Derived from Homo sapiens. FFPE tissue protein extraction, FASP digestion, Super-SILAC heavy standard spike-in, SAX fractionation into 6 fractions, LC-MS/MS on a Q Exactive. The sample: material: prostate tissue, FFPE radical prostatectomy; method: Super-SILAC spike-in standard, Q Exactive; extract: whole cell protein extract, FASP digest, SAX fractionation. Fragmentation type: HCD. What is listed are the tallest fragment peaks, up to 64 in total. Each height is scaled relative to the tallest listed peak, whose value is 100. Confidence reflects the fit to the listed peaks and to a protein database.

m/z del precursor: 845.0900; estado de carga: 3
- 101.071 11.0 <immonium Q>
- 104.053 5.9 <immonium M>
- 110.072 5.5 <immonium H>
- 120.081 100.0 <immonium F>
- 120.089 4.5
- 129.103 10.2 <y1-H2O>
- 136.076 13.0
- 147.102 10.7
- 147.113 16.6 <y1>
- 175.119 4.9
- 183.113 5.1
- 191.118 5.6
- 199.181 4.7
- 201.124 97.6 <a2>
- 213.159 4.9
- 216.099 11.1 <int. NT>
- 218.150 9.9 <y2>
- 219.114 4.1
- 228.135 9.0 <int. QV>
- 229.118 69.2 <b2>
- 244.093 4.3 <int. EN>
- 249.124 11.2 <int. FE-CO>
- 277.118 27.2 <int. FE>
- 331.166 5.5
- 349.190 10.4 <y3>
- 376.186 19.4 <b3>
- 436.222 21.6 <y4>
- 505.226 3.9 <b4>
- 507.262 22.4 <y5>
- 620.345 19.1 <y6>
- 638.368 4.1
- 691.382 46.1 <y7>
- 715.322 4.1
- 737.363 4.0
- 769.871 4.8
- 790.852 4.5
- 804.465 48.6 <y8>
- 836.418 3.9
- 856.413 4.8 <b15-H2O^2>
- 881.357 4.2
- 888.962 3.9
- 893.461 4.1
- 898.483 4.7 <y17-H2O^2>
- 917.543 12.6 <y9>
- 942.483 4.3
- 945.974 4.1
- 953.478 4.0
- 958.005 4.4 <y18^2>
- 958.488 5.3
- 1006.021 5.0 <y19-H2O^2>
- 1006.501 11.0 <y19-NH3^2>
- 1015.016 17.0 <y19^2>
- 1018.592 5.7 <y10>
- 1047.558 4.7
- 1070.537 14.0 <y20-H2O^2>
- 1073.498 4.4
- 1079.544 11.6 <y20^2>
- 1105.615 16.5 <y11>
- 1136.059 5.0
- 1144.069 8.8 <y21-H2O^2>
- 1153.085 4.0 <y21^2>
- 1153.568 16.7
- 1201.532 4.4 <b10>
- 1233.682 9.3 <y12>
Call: DLFENTN[Deamidated]HTQVQSTLLALASMAK, 55%; else DLFENTNHTQ[Deamidated]VQSTLLALASMAK, 35%; else DLFEN[Deamidated]TNHTQVQSTLLALASMAK, 5%
The site of the modification is ambiguous.
Taxon: Homo sapiens; Neutral mass: 2532.248 Da